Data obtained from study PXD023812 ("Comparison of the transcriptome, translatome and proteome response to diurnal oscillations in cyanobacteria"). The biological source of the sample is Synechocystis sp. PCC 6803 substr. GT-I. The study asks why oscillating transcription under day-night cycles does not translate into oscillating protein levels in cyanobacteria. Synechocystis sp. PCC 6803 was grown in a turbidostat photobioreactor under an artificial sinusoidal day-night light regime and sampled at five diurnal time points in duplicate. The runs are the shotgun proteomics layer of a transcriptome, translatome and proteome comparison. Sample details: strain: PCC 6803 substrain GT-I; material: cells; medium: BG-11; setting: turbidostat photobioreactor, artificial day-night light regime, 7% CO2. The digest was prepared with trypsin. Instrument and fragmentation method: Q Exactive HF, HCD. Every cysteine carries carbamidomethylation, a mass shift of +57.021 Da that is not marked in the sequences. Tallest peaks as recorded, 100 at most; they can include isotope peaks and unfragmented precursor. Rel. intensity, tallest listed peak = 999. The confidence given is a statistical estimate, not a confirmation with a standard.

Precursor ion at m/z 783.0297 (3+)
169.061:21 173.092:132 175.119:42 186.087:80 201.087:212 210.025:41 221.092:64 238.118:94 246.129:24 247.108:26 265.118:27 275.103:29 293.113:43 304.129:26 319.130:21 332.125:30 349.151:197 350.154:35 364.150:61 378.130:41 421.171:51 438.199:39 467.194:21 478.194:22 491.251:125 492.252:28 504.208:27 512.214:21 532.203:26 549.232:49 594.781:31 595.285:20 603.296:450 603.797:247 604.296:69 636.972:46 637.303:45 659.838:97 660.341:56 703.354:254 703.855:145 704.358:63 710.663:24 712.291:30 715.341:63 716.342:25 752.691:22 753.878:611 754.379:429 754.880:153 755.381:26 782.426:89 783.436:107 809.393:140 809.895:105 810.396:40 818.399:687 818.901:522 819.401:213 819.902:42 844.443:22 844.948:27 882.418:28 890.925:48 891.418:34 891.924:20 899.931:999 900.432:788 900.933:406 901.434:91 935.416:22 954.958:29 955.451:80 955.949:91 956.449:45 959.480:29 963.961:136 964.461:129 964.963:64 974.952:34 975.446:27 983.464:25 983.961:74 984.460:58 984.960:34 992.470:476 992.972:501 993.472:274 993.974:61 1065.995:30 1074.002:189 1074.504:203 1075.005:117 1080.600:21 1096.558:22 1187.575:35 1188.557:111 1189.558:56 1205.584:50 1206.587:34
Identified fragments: 899.931 is y16++ | 900.432 is y16++ M+1 | 818.399 is y15++ | 753.878 is y14++ | 818.901 is y15++ M+1 | 992.972 is y18++ M+1 | 992.470 is y18++ | 603.296 is y11++ | 754.379 is y14++ M+1 | 900.933 is y16++ M+2 | 993.472 is y18++ M+2 | 703.354 is y13++ | 603.797 is y11++ M+1 | 819.401 is y15++ M+2 | 201.087 is b2 | 1074.504 is y19++ M+1 | 349.151 is internal YGQ | 1074.002 is y19++ | 754.880 is y14++ M+2 | 703.855 is y13++ M+1 | 809.393 is y15-H2O++ | 963.961 is y17++ | 173.092 is a2 | 964.461 is y17++ M+1 | 491.251 is y3 | 1075.005 is y19++ M+2 | 1188.557 is y11-NH3 | 809.895 is y15-H2O++ M+1 | 659.838 is y12++ | 955.949 is y17-NH3++ M+1 | 901.434 is y16++ M+3 | 955.451 is y17-NH3++ | 186.087 is internal GQ | 983.961 is y18-NH3++ | 604.296 is y11++ M+2 | 964.963 is y17++ M+2 | 221.092 is internal YG | 704.358 is y13++ M+2 | 364.150 is b3 | 993.974 is y18++ M+3 | 984.460 is y18-NH3++ M+1 | 660.341 is y12++ M+1 | 1189.558 is y11-NH3 M+1 | 421.171 is b4 | 1205.584 is y11 | 549.232 is b5 | 890.925 is y16-H2O++ | 956.449 is y17-NH3++ M+2 | 293.113 is internal EY | 819.902 is y15++ M+3 | 175.119 is y1 | 810.396 is y15-H2O++ M+2 | 350.154 is internal YGQ M+1 | 1187.575 is y11-H2O | 984.960 is y18-NH3++ M+2 | 1206.587 is y11 M+1 | 594.781 is y11-NH3++ | 712.291 is b6 | 275.103 is internal EY-H2O | 954.958 is y17-H2O++ | 492.252 is y3 M+1 | 265.118 is internal EY-CO | 532.203 is b5-NH3 | 755.381 is y14++ M+3 | 716.342 is y19+++ | 983.464 is y18-H2O++ | 246.129 is y3++ | 478.194 is internal EYGQ | 935.416 is y8-NH3 | 512.214 is internal YGQY | 595.285 is y11-NH3++ M+1
Candidate sequences:
- AEYGQYETSIPGVFAAGDCRR - very strong
Modifications: only the fixed ones
Formula: C101H151N29O34S
Monoisotopic mass: 2346.0699 Da
Intensity explained: 91%
Bond coverage: 11 of 20
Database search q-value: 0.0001
Source protein: NADH-glutamate synthase small subunit (gltD, P72762)
Position in protein: 444-464
Residues whose order the peaks leave open: A1-E2, P11-D18, C19-R20